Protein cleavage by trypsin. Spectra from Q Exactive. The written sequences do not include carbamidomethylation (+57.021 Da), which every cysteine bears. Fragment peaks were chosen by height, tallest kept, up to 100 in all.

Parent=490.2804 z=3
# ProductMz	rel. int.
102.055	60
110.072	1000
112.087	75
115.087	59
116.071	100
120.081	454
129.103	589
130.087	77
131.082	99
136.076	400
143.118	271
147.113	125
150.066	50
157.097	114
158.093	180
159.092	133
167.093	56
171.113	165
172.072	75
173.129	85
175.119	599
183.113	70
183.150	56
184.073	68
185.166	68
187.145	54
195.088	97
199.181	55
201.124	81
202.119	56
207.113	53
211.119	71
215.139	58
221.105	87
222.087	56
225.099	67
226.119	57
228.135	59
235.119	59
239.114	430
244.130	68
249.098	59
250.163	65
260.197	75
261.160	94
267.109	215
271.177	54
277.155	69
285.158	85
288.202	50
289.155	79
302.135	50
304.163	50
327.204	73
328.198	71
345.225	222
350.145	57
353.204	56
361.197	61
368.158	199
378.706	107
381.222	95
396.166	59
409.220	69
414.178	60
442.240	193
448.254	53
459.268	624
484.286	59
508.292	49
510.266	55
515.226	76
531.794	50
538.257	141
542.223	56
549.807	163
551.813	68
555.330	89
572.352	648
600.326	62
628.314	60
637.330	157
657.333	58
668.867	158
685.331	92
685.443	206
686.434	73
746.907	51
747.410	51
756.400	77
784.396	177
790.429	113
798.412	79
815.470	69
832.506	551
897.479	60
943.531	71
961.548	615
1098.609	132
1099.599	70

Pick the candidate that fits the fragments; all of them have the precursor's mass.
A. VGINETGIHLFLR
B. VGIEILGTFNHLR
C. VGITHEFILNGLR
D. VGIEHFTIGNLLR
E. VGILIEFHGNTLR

Answer C: VGITHEFILNGLR. Tally of matched b and y ions: 4 for A, 4 for B, 16 for C, 8 for D and 4 for E.

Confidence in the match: secure, 99%
Fragment ions: E immonium (102.055), H immonium (110.072), R-NH3 immonium (112.087), F immonium (120.081), a2 (129.103), int GI-CO (143.118), b2 (157.097), y1-NH3 (158.093), int GI (171.113), int NG (172.072), y1 (175.119), int IT-CO (187.145), int TH-CO (211.119), int IT (215.139), int TH-H2O (221.105), int LN (228.135), int TH (239.114), int HE-H2O (249.098), int FI (261.160), int HE (267.109), y2-NH3 (271.177), int LNG (285.158), y2 (288.202), y3-NH3 (328.198), y3 (345.225), int THE-H2O (350.145), int THE (368.158), int HEF-H2O (396.166), int GITH (409.220), int HEF (414.178), y4-NH3 (442.240), y4 (459.268), b5 (508.292), int THEF (515.226), y9 2+ (549.807), y5-NH3 (555.330), y5 (572.352), y10 2+ (600.326), b6 (637.330), y6 (685.443), a7 (756.400), b7 (784.396), y7-NH3 (815.470), y7 (832.506), b8 (897.479), y8-H2O (943.531), y8 (961.548), y9 (1098.609)